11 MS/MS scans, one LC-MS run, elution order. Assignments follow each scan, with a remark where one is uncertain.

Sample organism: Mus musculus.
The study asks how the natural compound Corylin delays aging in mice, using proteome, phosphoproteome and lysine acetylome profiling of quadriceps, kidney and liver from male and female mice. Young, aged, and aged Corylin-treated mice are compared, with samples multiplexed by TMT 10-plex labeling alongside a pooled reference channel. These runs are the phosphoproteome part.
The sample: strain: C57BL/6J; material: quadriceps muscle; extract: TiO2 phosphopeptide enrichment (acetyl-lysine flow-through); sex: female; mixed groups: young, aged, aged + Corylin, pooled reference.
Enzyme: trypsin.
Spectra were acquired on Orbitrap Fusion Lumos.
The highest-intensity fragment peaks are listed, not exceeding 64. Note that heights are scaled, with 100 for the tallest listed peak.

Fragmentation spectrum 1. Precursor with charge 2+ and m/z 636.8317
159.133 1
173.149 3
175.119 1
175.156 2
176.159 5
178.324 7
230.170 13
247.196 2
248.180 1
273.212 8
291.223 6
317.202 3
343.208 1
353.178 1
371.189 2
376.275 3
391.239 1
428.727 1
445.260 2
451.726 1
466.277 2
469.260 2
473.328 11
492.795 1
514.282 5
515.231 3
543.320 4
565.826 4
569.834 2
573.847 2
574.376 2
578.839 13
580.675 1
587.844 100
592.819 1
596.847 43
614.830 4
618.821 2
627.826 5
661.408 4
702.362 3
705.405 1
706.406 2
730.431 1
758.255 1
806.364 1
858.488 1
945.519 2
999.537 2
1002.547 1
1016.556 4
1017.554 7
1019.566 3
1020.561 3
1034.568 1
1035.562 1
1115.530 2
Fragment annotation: 230.170 is tag ion; 317.202 is b(1); 376.275 is y(1); 445.260 is b(2); 473.328 is y(2); 514.282 is b(3)-H3PO4; 574.376 is y(3); 587.844 is precursor-H3PO4 2+; 627.826 is precursor-H2O 2+; 661.408 is y(4); 702.362 is b(5)-H3PO4; 730.431 is y(5)-H3PO4; 858.488 is y(6)-H3PO4
Peptide: [TMT6plex]-SQS[Phospho]STPK[TMT6plex]
Estimated confidence: 98%
Chemical formula: C45[13C]8H92N11[15N]2O20P | Share of listed intensity explained: 49% | Bonds covered: 6 of 6 | Protein's organism: Mus musculus | Observed mass: 1271.649 Da

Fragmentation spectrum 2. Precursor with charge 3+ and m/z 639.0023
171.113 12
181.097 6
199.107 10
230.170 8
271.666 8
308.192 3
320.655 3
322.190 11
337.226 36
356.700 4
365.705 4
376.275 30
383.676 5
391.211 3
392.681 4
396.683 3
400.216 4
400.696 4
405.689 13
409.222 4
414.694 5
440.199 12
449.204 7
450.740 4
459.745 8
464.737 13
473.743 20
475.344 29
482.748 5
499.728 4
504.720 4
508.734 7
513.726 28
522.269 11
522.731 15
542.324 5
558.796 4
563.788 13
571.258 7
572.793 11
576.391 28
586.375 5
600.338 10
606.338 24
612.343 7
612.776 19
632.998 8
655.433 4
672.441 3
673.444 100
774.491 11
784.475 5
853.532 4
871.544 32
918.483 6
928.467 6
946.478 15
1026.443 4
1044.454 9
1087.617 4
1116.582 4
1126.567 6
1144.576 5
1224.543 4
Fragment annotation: 171.113 is internal PT-CO; 181.097 is internal PT-H2O; 199.107 is internal PT; 230.170 is tag ion; 271.666 is b(3)-H3PO4 2+; 320.655 is b(3) 2+; 322.190 is b(4)-H3PO4 2+; 337.226 is y(4) 2+; 365.705 is b(5)-H3PO4 2+; 376.275 is y(1); 405.689 is b(5)-H2O 2+; 409.222 is b(6)-H3PO4 2+; 414.694 is b(5) 2+; 449.204 is b(6)-H2O 2+; 473.743 is b(7)-H3PO4 2+; 475.344 is y(2); 513.726 is b(7)-H2O 2+; 522.269 is b(8)-H3PO4 2+; 522.731 is b(7) 2+; 542.324 is b(3)-H3PO4; 571.258 is b(8) 2+; 572.793 is b(9)-H3PO4 2+; 576.391 is y(3); 606.338 is precursor-H3PO4 3+; 612.776 is b(9)-H2O 2+; 632.998 is precursor-H2O 3+; 655.433 is y(4)-H2O; 673.444 is y(4); 774.491 is y(5); 853.532 is y(6)-H2O; 871.544 is y(6); 946.478 is b(7)-H3PO4; 1026.443 is b(7)-H2O; 1044.454 is b(7); 1087.617 is y(8); 1144.576 is b(9)-H3PO4; 1224.543 is b(9)-H2O
Peptide: [TMT6plex]-RSS[Phospho]TSSEPTPTVK[TMT6plex]
Estimated confidence: 65%
Alternative assignments: [TMT6plex]-RS[Phospho]STSSEPTPTVK[TMT6plex] (confidence 35%)
Protein's organism: Mus musculus | Observed mass: 1913.985 Da

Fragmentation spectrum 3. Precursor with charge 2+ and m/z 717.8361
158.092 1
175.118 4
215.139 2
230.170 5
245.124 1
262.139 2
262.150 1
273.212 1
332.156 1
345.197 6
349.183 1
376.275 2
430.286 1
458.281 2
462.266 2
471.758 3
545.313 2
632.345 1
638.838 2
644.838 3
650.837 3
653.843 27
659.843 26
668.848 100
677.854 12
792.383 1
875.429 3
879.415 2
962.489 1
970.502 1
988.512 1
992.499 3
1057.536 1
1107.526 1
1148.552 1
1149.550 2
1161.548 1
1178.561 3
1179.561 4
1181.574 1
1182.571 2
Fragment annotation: 158.092 is y(1)-NH3; 175.118 is y(1); 230.170 is tag ion; 245.124 is y(2)-NH3; 262.150 is y(2); 332.156 is y(3)-NH3; 345.197 is b(1); 349.183 is y(3); 430.286 is a(2); 458.281 is b(2); 462.266 is y(4); 545.313 is b(3); 632.345 is b(4); 668.848 is precursor-H3PO4 2+; 792.383 is y(8)-H3PO4; 875.429 is b(7)-H3PO4; 879.415 is y(9)-H3PO4; 988.512 is b(8)-H3PO4; 992.499 is y(10)-H3PO4
Peptide: [TMT6plex]-DLSSS[Phospho]SSLSSR
Estimated confidence: 40%
Alternative assignments: [TMT6plex]-DLSSSS[Phospho]SLSSR (confidence 35%); [TMT6plex]-DLSSSSS[Phospho]LSSR (confidence 25%)
Protein's organism: Mus musculus | Observed mass: 1433.658 Da

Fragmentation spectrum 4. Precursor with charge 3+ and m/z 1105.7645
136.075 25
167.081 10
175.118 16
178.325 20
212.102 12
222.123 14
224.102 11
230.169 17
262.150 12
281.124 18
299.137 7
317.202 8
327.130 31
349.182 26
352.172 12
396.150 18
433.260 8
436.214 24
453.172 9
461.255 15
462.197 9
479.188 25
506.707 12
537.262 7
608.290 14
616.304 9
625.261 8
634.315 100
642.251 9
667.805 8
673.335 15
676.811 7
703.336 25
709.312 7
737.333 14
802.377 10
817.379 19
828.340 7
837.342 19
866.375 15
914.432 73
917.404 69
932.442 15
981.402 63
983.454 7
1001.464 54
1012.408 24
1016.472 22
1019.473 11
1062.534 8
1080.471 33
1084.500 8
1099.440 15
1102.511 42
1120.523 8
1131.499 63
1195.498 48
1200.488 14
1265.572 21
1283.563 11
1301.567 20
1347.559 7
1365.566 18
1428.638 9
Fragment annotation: 136.075 is imm Y; 175.118 is y(1); 212.102 is internal PN; 230.169 is tag ion; 262.150 is y(2); 281.124 is internal SPN-H2O; 299.137 is internal SPN; 317.202 is b(1); 327.130 is internal PGGD; 349.182 is y(3); 352.172 is y(7)-H3PO4 2+; 433.260 is a(3); 436.214 is y(4); 461.255 is b(3); 506.707 is y(9) 2+; 537.262 is y(5); 608.290 is b(4); 616.304 is y(6)-H2O; 634.315 is y(6); 673.335 is b(5)-CH4SO; 703.336 is y(7)-H3PO4; 737.333 is b(5); 802.377 is b(6)-CH4SO; 817.379 is y(8)-H3PO4; 866.375 is b(6); 914.432 is y(9)-H3PO4; 917.404 is b(7)-CH4SO; 981.402 is b(7); 1001.464 is y(10)-H3PO4; 1012.408 is y(9); 1016.472 is b(8)-CH4SO; 1080.471 is b(8); 1099.440 is y(10); 1102.511 is y(11)-H3PO4; 1131.499 is b(9)-CH4SO; 1195.498 is b(9); 1200.488 is y(11); 1265.572 is y(12)-H3PO4; 1365.566 is b(11)-H3PO4; 1428.638 is y(13)-H3PO4
Peptide: [TMT6plex]-SGSM[Oxidation]EEDVDTS[Phospho]PGGDYYTSPNS[Phospho]PTSSSR
Estimated confidence: 90%
Alternative assignments: [TMT6plex]-SGSM[Oxidation]EEDVDT[Phospho]SPGGDYYTSPNS[Phospho]PTSSSR (confidence 10%)
Chemical formula: C125[13C]4H198N33[15N]O62P2S | Share of listed intensity explained: 79% | Bonds covered: 17 of 27 | Protein's organism: Mus musculus | Observed mass: 3314.272 Da

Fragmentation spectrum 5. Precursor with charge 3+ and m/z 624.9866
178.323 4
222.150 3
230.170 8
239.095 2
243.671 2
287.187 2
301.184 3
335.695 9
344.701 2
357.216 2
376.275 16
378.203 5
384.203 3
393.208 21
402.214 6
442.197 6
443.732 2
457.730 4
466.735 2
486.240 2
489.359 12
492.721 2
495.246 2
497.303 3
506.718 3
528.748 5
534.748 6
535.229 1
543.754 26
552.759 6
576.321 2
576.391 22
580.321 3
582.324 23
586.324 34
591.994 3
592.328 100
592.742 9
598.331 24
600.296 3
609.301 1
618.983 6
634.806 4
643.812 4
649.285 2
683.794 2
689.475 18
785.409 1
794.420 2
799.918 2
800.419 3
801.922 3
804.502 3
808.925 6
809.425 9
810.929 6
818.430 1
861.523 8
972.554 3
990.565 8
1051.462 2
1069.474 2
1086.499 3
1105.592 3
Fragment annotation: 222.150 is b(2) 2+; 230.170 is tag ion; 301.184 is b(4) 2+; 335.695 is b(5)-H3PO4 2+; 376.275 is y(1); 393.208 is b(6)-H3PO4 2+; 442.197 is b(6) 2+; 457.730 is b(7)-H3PO4 2+; 486.240 is b(8)-H3PO4 2+; 489.359 is y(2); 497.303 is b(3)-NH3; 506.718 is b(7) 2+; 535.229 is b(8) 2+; 543.754 is b(9)-H3PO4 2+; 576.391 is y(3); 592.328 is precursor-H3PO4 3+; 592.742 is b(9) 2+; 600.296 is b(10)-H3PO4 2+; 618.983 is precursor-H2O 3+; 643.812 is b(11)-H3PO4 2+; 649.285 is b(10) 2+; 683.794 is b(11)-H2O 2+; 689.475 is y(4); 785.409 is b(6)-H3PO4; 804.502 is y(5); 861.523 is y(6); 972.554 is y(7)-H2O; 990.565 is y(7); 1086.499 is b(9)-H3PO4; 1105.592 is y(8)
Peptide: [TMT6plex]-GRASS[Phospho]DEGDLSLK[TMT6plex]
Estimated confidence: 90%
Alternative assignments: [TMT6plex]-GRAS[Phospho]SDEGDLSLK[TMT6plex] (confidence 10%)
Chemical formula: C69[13C]8H132N19[15N]2O30P | Share of listed intensity explained: 63% | Bonds covered: 10 of 12 | Protein's organism: Mus musculus | Observed mass: 1871.938 Da

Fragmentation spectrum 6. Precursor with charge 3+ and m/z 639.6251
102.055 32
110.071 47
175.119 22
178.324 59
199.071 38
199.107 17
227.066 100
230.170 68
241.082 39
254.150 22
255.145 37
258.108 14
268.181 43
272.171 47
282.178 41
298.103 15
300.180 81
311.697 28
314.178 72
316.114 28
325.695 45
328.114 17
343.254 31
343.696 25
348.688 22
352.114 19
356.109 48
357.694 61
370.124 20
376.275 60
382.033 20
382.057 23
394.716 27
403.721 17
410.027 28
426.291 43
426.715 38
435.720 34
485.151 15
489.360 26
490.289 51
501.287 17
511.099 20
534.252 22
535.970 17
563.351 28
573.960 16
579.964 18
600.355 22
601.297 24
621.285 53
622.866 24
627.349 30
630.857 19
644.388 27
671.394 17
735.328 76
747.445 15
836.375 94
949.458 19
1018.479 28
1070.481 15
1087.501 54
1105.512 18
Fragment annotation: 110.071 is imm H; 175.119 is y(1); 230.170 is tag ion; 255.145 is y(2)-NH3; 272.171 is y(2); 314.178 is b(3) 2+; 343.254 is b(1); 348.688 is b(4)-H2O 2+; 357.694 is b(4) 2+; 426.291 is b(2)-CH4SO; 435.720 is b(6)-H3PO4 2+; 490.289 is b(2); 534.252 is y(4); 563.351 is b(3)-CH4SO; 621.285 is y(5); 627.349 is b(3); 735.328 is y(6); 836.375 is y(7); 949.458 is y(8); 1018.479 is y(9)-H3PO4; 1105.512 is y(10)-H3PO4
Peptide: [TMT6plex]-LM[Oxidation]HSSS[Phospho]LTNSC[Methylthio]IPR
Estimated confidence: 85%
Alternative assignments: [TMT6plex]-LM[Oxidation]HSS[Phospho]SLTNSC[Methylthio]IPR (confidence 10%)
Chemical formula: C72[13C]4H131N21[15N]O27PS3 | Share of listed intensity explained: 41% | Bonds covered: 11 of 13 | Protein's organism: Mus musculus | Observed mass: 1915.853 Da

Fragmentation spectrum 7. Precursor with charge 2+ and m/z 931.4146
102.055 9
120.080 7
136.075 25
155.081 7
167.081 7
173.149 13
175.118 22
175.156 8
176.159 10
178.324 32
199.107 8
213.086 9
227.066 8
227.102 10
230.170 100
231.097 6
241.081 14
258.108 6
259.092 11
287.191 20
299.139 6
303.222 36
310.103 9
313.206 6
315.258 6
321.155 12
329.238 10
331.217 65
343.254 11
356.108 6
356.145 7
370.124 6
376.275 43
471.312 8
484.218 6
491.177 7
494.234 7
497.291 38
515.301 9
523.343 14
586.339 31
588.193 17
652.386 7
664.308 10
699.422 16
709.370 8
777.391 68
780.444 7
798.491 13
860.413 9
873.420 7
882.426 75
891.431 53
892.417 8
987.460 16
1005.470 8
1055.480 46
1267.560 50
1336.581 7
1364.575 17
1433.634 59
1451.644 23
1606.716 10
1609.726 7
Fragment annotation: 136.075 is imm Y; 175.118 is y(1); 213.086 is internal PD; 230.170 is tag ion; 303.222 is a(1); 321.155 is y(2)-NH3; 331.217 is b(1); 484.218 is y(3)-NH3; 491.177 is internal PDYD; 497.291 is b(3)-H3PO4; 664.308 is y(4); 709.370 is b(5)-H3PO4; 777.391 is y(5); 882.426 is precursor-H3PO4 2+; 892.417 is y(6); 987.460 is b(7)-H3PO4; 1055.480 is y(7); 1267.560 is y(9); 1336.581 is y(10)-H3PO4; 1433.634 is y(11)-H3PO4
Peptide: [TMT6plex]-TPS[Phospho]PDYDLYYYR
Estimated confidence: 98%
Chemical formula: C81[13C]4H118N16[15N]O28P | Share of listed intensity explained: 55% | Bonds covered: 7 of 11 | Protein's organism: Mus musculus | Observed mass: 1860.815 Da

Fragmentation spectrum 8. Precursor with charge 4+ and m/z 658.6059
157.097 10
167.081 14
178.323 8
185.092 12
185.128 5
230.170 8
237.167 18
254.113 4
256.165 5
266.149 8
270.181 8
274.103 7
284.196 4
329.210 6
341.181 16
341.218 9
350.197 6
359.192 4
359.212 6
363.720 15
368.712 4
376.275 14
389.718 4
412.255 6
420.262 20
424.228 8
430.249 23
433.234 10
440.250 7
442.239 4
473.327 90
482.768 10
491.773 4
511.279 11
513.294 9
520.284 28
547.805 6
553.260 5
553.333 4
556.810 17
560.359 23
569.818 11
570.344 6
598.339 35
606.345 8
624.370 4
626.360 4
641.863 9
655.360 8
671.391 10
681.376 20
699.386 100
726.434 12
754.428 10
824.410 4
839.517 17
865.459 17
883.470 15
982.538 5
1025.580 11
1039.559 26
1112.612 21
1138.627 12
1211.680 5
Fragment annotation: 157.097 is internal VG; 167.081 is internal PS-H2O; 185.092 is internal PS; 185.128 is internal IA; 230.170 is tag ion; 237.167 is y(2) 2+; 256.165 is internal VGV; 270.181 is internal GVI; 274.103 is internal SGE; 284.196 is internal VIA; 329.210 is y(4) 2+; 341.181 is internal APAT; 341.218 is internal GVIA; 359.212 is b(1); 363.720 is y(5)-H3PO4 2+; 376.275 is y(1); 420.262 is y(6)-H3PO4 2+; 430.249 is b(2); 440.250 is internal PSVGV; 473.327 is y(2); 513.294 is y(8)-H3PO4 2+; 553.333 is internal PSVGVI; 556.810 is y(9)-H3PO4 2+; 560.359 is y(3); 570.344 is a(4); 598.339 is b(4); 606.345 is y(10)-H3PO4 2+; 641.863 is y(11)-H3PO4 2+; 671.391 is a(5); 681.376 is b(5)-H2O; 699.386 is b(5); 726.434 is y(5)-H3PO4; 824.410 is y(5); 839.517 is y(6)-H3PO4; 865.459 is b(7)-H2O; 883.470 is b(7); 982.538 is b(8); 1025.580 is y(8)-H3PO4; 1039.559 is b(9); 1112.612 is y(9)-H3PO4; 1138.627 is b(10); 1211.680 is y(10)-H3PO4
Peptide: [TMT6plex]-EAPATPSVGVIAVSGEIS[Phospho]PSPK[TMT6plex]
Estimated confidence: 99%
Chemical formula: C108[13C]8H194N25[15N]2O39P | Share of listed intensity explained: 80% | Bonds covered: 13 of 21 | Protein's organism: Mus musculus | Observed mass: 2630.394 Da

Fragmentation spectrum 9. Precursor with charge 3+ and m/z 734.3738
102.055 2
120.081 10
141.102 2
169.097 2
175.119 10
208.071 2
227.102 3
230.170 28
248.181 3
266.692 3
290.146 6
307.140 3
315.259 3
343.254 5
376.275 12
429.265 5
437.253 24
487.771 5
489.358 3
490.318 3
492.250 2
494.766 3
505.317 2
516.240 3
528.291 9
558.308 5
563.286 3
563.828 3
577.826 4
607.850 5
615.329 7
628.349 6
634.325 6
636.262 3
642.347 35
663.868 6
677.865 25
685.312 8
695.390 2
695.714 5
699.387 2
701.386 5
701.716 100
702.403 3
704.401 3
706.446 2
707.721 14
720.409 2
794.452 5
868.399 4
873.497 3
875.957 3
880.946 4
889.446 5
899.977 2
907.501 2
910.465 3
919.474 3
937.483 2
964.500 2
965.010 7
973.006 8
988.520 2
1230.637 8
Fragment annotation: 102.055 is imm E; 175.119 is y(1); 227.102 is internal PE; 230.170 is tag ion; 290.146 is y(2); 315.259 is a(1); 343.254 is b(1); 437.253 is y(5) 2+; 492.250 is b(2); 494.766 is y(6) 2+; 516.240 is y(4); 563.286 is b(3); 607.850 is y(8) 2+; 634.325 is b(4); 699.387 is internal DK[TMT6plex]PE; 701.716 is precursor-H3PO4 3+; 794.452 is b(11)-H3PO4 2+; 873.497 is y(5); 880.946 is y(14)-H3PO4 2+; 889.446 is b(7)-H3PO4; 907.501 is b(13)-H3PO4 2+; 965.010 is b(14)-H3PO4 2+; 988.520 is y(6); 1230.637 is b(10)-H3PO4
Peptide: [TMT6plex]-LC[Methylthio]AATAT[Phospho]ILDK[TMT6plex]PEDR
Estimated confidence: 60%
Alternative assignments: [TMT6plex]-LC[Methylthio]AAT[Phospho]ATILDK[TMT6plex]PEDR (confidence 35%)
Protein's organism: Mus musculus | Observed mass: 2200.100 Da

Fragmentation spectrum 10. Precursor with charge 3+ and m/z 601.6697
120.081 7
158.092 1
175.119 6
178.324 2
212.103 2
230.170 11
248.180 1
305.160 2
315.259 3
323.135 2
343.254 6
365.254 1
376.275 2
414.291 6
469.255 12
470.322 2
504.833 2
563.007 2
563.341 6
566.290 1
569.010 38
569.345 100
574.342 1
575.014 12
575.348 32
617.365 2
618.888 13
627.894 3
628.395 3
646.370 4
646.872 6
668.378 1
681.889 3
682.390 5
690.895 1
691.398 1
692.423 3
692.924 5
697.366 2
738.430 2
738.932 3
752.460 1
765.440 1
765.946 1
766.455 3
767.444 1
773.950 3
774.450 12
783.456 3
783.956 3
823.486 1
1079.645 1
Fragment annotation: 120.081 is imm F; 158.092 is y(1)-NH3; 175.119 is y(1); 230.170 is tag ion; 305.160 is y(2)-NH3; 315.259 is a(1); 343.254 is b(1); 414.291 is b(2); 469.255 is y(3); 470.322 is b(5) 2+; 504.833 is b(6)-H3PO4 2+; 569.010 is precursor-H3PO4 3+; 618.888 is b(8)-H3PO4 2+; 646.370 is y(9)-H3PO4 2+; 646.872 is y(9)-H3PO4 2+ isotope; 681.889 is y(10)-H3PO4 2+; 682.390 is y(10)-H3PO4 2+ isotope; 692.423 is b(9)-H3PO4 2+; 692.924 is b(9)-H3PO4 2+ isotope; 697.366 is y(5)
Peptide: [TMT6plex]-LAPAK[TMT6plex]S[Phospho]LDFFR
Estimated confidence: 99%
Chemical formula: C76[13C]8H134N17[15N]2O22P | Share of listed intensity explained: 39% | Bonds covered: 6 of 10 | Observed mass: 1801.987 Da

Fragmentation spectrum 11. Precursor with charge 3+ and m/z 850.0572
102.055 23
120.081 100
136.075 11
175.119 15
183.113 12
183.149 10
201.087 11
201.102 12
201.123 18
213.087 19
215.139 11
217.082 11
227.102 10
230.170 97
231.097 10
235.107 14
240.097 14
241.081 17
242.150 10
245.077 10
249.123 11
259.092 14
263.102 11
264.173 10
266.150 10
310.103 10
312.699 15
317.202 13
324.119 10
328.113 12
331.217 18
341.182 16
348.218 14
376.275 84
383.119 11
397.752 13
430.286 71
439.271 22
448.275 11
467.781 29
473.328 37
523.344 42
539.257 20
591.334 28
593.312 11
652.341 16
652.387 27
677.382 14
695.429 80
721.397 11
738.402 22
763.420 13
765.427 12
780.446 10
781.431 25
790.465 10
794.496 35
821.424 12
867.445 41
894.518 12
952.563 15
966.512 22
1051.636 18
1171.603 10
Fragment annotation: 102.055 is imm E; 120.081 is imm F; 136.075 is imm Y; 175.119 is y(1); 230.170 is tag ion; 539.257 is y(4); 591.334 is b(3); 652.341 is y(5); 738.402 is b(4); 765.427 is y(6); 867.445 is b(5); 966.512 is b(6)
Peptide: [TMT6plex]-VFDFEVS[Phospho]SEDM[Oxidation]ATLLSYNR
Estimated confidence: 35%
Alternative assignments: [TMT6plex]-VFDFEVSS[Phospho]EDM[Oxidation]ATLLSYNR (confidence 30%); [TMT6plex]-VFDFEVSSEDM[Oxidation]AT[Phospho]LLSYNR (confidence 25%)
Protein's organism: Mus musculus | Observed mass: 2547.150 Da